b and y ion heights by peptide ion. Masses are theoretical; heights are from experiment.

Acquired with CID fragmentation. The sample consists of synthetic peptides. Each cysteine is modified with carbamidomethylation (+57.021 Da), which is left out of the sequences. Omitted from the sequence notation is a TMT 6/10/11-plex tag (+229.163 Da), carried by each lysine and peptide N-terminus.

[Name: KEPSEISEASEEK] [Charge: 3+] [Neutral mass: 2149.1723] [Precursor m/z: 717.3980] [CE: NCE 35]
| m/z | RelativeIntensity | Ion |
| :-: | :-: | :-: |
| 294.218 | 30 | b1^2 |
| 358.739 | 310 | b2^2 |
| 376.276 | 280 | y1 |
| 407.265 | 10 | b3^2 |
| 450.781 | 80 | b4^2 |
| 504.756 | 30 | y7^2 |
| 505.318 | 470 | y2 |
| 515.303 | 999 | b5^2 |
| 561.298 | 20 | y8^2 |
| 571.845 | 629 | b6^2 |
| 587.428 | 110 | b1 |
| 615.361 | 480 | b7^2 |
| 625.819 | 20 | y9^2 |
| 634.361 | 280 | y3 |
| 669.335 | 10 | y10^2 |
| 679.882 | 929 | b8^2 |
| 721.393 | 70 | y4 |
| 758.917 | 370 | b10^2 |
| 792.430 | 430 | y5 |
| 813.523 | 10 | b3 |
| 823.438 | 470 | b11^2 |
| 887.959 | 180 | b12^2 |
| 900.555 | 20 | b4 |
| 921.473 | 160 | y6 |
| 1008.505 | 320 | y7 |
| 1029.598 | 60 | b5 |
| 1121.589 | 110 | y8 |
| 1142.682 | 60 | b6 |
| 1229.714 | 10 | b7 |
| 1250.631 | 10 | y9 |
| 1358.757 | 20 | b8 |
| 1434.716 | 80 | y11 |

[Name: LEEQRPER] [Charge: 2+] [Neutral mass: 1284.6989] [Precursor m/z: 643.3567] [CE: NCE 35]
| m/z | RelativeIntensity | Ion |
| :-: | :-: | :-: |
| 343.254 | 143 | b1 |
| 401.214 | 238 | y3 |
| 407.712 | 48 | y6^2 |
| 443.253 | 238 | b5^2 |
| 472.297 | 476 | b2 |
| 491.780 | 95 | b6^2 |
| 556.301 | 904 | b7^2 |
| 557.315 | 190 | y4 |
| 601.339 | 999 | b3 |
| 685.374 | 428 | y5 |
| 729.398 | 95 | b4 |
| 814.417 | 190 | y6 |
| 885.499 | 428 | b5 |
| 943.459 | 95 | y7 |
| 1111.594 | 809 | b7 |

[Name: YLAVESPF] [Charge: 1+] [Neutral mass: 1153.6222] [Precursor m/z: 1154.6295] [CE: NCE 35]
| m/z | RelativeIntensity | Ion |
| :-: | :-: | :-: |
| 393.234 | 80 | b1 |
| 506.318 | 160 | b2 |
| 577.355 | 300 | b3 |
| 578.282 | 20 | y5 |
| 676.423 | 320 | b4 |
| 805.466 | 719 | b5 |
| 892.498 | 999 | b6 |
| 989.551 | 20 | b7 |

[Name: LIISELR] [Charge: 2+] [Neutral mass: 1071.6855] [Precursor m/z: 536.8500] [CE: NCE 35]
| m/z | RelativeIntensity | Ion |
| :-: | :-: | :-: |
| 175.119 | 170 | y1 |
| 252.642 | 20 | y4^2 |
| 288.203 | 629 | y2 |
| 343.254 | 270 | b1 |
| 417.246 | 20 | y3 |
| 456.338 | 260 | b2 |
| 504.278 | 70 | y4 |
| 569.422 | 220 | b3 |
| 617.362 | 230 | y5 |
| 656.454 | 150 | b4 |
| 730.446 | 410 | y6 |
| 785.497 | 999 | b5 |
| 898.581 | 310 | b6 |